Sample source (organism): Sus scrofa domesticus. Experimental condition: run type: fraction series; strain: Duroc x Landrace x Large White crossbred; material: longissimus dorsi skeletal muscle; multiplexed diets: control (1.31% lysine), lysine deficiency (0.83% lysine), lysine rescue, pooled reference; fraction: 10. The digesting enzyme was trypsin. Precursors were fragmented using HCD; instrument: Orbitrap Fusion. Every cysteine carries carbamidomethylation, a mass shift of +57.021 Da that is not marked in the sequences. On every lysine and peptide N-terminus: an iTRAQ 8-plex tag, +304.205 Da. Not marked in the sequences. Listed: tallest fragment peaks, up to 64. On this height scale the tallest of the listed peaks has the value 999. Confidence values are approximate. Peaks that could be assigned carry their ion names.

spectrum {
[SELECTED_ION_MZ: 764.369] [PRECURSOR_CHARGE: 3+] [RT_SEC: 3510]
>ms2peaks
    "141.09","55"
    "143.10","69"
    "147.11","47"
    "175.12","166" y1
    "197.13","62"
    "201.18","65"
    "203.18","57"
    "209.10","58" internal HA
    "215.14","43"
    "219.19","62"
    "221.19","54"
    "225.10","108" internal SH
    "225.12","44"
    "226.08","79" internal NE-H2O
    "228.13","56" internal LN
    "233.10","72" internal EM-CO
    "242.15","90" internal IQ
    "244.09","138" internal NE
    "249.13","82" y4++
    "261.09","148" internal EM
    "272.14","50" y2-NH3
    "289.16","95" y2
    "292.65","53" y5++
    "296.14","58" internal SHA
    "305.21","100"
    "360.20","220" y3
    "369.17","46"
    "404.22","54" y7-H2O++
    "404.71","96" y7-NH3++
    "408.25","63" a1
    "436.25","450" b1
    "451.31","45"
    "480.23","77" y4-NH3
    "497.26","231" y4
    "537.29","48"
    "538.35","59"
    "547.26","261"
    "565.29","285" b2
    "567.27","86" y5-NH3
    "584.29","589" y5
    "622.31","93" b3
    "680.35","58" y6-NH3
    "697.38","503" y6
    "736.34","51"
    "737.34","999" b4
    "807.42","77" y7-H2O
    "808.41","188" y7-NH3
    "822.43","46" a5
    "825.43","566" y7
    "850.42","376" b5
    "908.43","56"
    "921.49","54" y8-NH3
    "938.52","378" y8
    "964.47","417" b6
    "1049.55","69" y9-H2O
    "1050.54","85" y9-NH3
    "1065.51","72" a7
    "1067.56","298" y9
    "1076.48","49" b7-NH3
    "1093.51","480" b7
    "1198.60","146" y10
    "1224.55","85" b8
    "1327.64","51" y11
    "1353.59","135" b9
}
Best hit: MEGDLNEMEIQLSHANR
Confidence in the match: 0.99
Alternatives: none in contention
Mods: only the fixed ones
Chemical formula: C87[13C]7H155N28[15N]O33S2
Monoisotopic mass: 2290.0989 Da
Bonds covered: 16 of 16
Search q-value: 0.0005
Precursor neutral mass: 2290.085 Da
Order not shown by the fragments: none